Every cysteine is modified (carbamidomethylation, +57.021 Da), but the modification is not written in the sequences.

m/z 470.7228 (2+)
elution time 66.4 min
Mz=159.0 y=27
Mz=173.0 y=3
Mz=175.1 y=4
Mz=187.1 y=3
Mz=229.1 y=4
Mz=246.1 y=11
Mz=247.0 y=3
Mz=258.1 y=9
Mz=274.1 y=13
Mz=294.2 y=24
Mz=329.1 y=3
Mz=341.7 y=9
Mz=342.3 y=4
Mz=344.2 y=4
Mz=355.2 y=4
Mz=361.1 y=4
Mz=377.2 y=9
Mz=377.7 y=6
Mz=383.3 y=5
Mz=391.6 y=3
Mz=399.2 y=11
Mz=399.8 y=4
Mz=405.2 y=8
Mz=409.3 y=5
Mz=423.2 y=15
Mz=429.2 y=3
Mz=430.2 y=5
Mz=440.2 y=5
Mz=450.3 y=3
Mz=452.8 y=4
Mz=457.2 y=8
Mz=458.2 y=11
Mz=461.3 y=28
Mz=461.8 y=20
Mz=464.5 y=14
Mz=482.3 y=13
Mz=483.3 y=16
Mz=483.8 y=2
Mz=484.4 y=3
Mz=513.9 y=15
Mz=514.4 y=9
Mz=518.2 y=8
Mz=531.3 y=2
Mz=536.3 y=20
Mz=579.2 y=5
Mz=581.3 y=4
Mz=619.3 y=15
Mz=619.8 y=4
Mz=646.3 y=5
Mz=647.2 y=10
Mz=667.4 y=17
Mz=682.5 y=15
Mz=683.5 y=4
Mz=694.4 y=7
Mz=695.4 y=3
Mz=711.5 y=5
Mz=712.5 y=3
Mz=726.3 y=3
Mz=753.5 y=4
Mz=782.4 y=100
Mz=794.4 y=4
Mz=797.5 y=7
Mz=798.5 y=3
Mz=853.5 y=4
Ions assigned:
ion	m/z
b_2	159.0
a_3	246.1
b_3	274.1
y_2	294.2
a_4	377.2
b_4 or y_3-H2O	405.2
y_3	423.2
p-H2O 2+	461.8
b_5	518.2
y_4	536.3
a_6	619.3
b_6	647.2
y_5	667.4
y_6	782.4
b_7	794.4
y_7	853.5
Proposed peptide: SADMLEFK, 99%
Share of listed intensity explained: 50%
Organism: Prymnesium parvum
Order taken from the database: none

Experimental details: The biological material was derived from Prymnesium parvum. The sample: strain: 12B1; material: lyophilized cell pellet; extract: tryptic peptides (urea/SDS lysate). Protease used: trypsin. The peptide ions were fragmented by CID; the mass spectrometer was Orbitrap Fusion. Expect fragment mass errors of up to 0.5 m/z.